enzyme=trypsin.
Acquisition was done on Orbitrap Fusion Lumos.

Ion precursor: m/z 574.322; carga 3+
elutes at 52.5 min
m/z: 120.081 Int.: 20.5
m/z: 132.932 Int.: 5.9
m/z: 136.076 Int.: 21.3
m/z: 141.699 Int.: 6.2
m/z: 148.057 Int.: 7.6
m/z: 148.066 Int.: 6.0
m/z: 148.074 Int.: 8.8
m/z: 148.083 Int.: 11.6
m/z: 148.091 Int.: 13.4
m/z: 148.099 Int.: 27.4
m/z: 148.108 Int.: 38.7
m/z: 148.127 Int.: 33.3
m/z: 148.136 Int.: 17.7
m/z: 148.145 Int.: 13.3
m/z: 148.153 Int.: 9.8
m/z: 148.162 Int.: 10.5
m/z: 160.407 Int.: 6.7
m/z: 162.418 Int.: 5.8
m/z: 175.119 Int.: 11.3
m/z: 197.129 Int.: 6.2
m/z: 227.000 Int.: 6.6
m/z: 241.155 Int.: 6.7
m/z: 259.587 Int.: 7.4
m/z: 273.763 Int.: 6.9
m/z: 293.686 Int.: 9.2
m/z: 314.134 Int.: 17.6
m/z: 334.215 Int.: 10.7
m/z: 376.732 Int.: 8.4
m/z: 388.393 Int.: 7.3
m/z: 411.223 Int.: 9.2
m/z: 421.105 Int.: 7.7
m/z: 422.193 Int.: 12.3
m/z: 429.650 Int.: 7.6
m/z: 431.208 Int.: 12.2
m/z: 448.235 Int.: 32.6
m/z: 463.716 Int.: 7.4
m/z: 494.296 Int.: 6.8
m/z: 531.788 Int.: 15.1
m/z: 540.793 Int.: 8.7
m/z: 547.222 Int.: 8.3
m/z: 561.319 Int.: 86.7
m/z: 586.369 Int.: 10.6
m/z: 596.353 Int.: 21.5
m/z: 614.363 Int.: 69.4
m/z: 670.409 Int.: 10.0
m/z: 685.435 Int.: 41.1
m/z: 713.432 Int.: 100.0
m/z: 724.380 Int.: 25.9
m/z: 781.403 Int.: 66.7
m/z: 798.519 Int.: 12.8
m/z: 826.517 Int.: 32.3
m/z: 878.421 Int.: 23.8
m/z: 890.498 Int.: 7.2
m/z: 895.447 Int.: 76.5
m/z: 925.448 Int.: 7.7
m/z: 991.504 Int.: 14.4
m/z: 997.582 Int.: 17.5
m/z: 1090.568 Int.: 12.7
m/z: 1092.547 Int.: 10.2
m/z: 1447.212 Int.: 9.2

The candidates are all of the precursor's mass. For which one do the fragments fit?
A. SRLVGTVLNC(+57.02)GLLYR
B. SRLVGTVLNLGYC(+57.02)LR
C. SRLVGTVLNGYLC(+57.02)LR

It is C, SRLVGTVLNGYLC(+57.02)LR. b and y ions matched in the spectrum: 7 for A, 7 for B and 10 for C.

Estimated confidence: secure
Marked peaks:
- 175.119: y(1)
- 448.235: y(3)
- 561.319: y(4)
- 724.380: y(5)
- 781.403: y(6)
- 895.447: y(7)
- 614.363: b(6)
- 713.432: b(7)
- 826.517: b(8)
- 997.582: b(10)
- 431.208: y(3)-NH3
- 878.421: y(7)-NH3
- 991.504: y(8)-NH3
- 1090.568: y(9)-NH3
- 596.353: b(6)-H2O
- 586.369: a(6)
- 685.435: a(7)
- 798.519: a(8)
- 136.076: Y immonium